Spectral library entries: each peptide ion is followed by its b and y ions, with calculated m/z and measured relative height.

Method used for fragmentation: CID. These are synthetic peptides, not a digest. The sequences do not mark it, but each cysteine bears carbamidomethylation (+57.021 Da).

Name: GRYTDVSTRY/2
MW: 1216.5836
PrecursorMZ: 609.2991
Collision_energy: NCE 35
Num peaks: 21
182.081 11 y1
214.130 25 b2
297.138 1 b5^2
313.169 1 y5^2
338.182 13 y2
346.672 6 b6^2
377.193 8 b3
390.188 3 b7^2
421.206 7 y7^2
439.230 31 y3
478.241 13 b4
526.262 94 y4
593.268 999 b5
625.330 913 y5
692.336 86 b6
740.357 65 y6
779.368 54 b7
841.405 97 y7
880.416 44 b8
1004.468 124 y8
1036.517 1 b9

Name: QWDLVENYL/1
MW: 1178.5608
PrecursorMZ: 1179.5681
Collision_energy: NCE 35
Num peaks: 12
409.208 17 y3
430.172 22 b3
538.251 27 y4
543.256 71 b4
637.319 48 y5
642.325 214 b5
750.403 52 y6
771.367 156 b6
865.430 40 y7
885.410 177 b7
1048.473 999 b8
1051.510 18 y8

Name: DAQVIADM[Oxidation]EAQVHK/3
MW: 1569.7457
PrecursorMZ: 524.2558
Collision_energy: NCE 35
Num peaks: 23
187.071 80 b2
256.153 7 y4^2
284.172 28 y2
315.130 143 b3
356.193 8 y6^2
383.240 23 y3
414.198 162 b4
429.711 55 y7^2
487.224 109 y8^2
511.299 97 y4
527.282 2 b5
579.285 590 y10^2
582.336 14 y5
598.320 50 b6
628.819 999 y11^2
692.848 566 y12^2
711.378 20 y6
712.827 31 b13^2
713.346 10 b7
728.367 24 y13^2
858.414 9 y7
860.382 8 b8
973.441 2 y8

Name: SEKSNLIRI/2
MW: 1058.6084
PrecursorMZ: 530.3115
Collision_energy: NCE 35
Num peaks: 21
217.082 49 b2
257.689 4 y4^2
288.203 167 y2
330.172 9 b6^2
345.177 38 b3
358.227 9 y6^2
386.714 17 b7^2
401.287 184 y3
422.274 999 y7^2
432.209 106 b4
464.764 298 b8^2
486.795 61 y8^2
514.371 196 y4
546.252 38 b5
628.414 263 y5
659.336 66 b6
715.446 806 y6
772.420 81 b7
843.541 170 y7
928.521 12 b8
972.584 1 y8

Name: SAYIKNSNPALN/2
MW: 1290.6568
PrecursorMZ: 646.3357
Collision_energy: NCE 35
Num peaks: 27
246.145 97 y2
317.182 8 y3
322.140 127 b3
339.184 1 b6^2
414.235 559 y4
429.227 2 y8^2
435.224 138 b4
439.722 10 b8^2
485.769 1 y9^2
488.248 79 b9^2
523.767 486 b10^2
528.278 80 y5
563.319 73 b5
567.301 164 y10^2
580.309 999 b11^2
615.310 29 y6
677.362 25 b6
729.353 71 y7
764.394 90 b7
857.448 181 y8
878.437 626 b8
970.532 69 y9
975.489 10 b9
1046.526 238 b10
1133.595 11 y10
1159.611 98 b11
1204.632 1 y11

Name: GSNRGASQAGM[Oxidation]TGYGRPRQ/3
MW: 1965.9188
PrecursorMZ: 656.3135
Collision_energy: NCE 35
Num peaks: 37
272.135 30 b6^2
303.178 31 y2
307.180 29 y5^2
379.681 161 b8^2
388.712 56 y6^2
400.230 540 y3
415.199 252 b9^2
415.205 252 b4
417.222 223 y7^2
443.710 102 b10^2
467.746 338 y8^2
472.226 287 b5
517.228 142 b11^2
541.264 68 y9^2
543.263 221 b6
567.751 70 b12^2
569.775 133 y10^2
596.262 574 b13^2
605.293 199 y11^2
669.323 39 y12^2
677.794 14 b14^2
706.305 8 b15^2
712.839 205 y13^2
748.357 136 y14^2
758.354 184 b8
776.868 999 y15^2
784.355 836 b16^2
829.391 197 b9
833.438 144 y7
886.413 261 b10
910.932 118 b18^2
911.940 40 y17^2
934.485 51 y8
1033.448 64 b11
1134.496 25 b12
1138.542 5 y10
1191.517 35 b13

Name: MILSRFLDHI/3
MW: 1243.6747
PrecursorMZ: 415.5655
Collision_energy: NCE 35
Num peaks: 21
132.102 7 y1
192.598 1 y3^2
245.132 108 b2
249.140 8 y4^2
269.161 6 y2
301.178 5 b5^2
322.674 2 y5^2
358.216 12 b3
384.188 8 y3
431.254 1 b7^2
444.240 50 y7^2
445.248 3 b4
488.768 1 b8^2
497.272 3 y4
500.782 999 y8^2
557.297 204 b9^2
557.324 204 y9^2
601.349 2 b5
644.340 5 y5
748.417 1 b6
976.528 1 b8

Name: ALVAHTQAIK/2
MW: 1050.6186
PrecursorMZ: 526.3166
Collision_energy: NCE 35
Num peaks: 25
147.113 1 y1
185.128 206 b2
246.650 1 b5^2
260.197 36 y2
284.197 235 b3
331.234 53 y3
349.203 148 y6^2
355.234 64 b4
361.203 2 b7^2
384.722 239 y7^2
396.722 17 b8^2
434.256 999 y8^2
453.264 6 b9^2
459.293 64 y4
490.798 122 y9^2
492.293 137 b5
560.340 290 y5
593.341 53 b6
697.399 570 y6
721.399 71 b7
768.436 748 y7
792.436 155 b8
867.505 345 y8
905.520 296 b9
980.589 2 y9